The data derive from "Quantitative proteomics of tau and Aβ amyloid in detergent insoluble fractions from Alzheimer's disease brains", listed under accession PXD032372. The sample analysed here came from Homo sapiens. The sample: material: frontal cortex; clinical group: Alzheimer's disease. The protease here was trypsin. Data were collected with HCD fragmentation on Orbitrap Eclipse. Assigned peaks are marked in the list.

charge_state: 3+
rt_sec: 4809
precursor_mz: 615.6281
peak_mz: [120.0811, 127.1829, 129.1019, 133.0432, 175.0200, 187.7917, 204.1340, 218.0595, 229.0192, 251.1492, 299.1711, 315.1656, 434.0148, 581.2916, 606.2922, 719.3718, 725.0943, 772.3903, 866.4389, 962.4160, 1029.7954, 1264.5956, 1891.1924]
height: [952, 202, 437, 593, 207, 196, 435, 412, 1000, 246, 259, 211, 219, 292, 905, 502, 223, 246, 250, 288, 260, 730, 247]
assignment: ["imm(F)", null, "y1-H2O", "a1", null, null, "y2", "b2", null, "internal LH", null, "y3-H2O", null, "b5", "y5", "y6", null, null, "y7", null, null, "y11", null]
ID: C[+57.0215]GILHPGEDFLC[+57.0215]LEGK, 0.45; else C[+57.0215]GIIHPGEDFLC[+57.0215]LEGK, 0.45
Observed mass: 1843.862 Da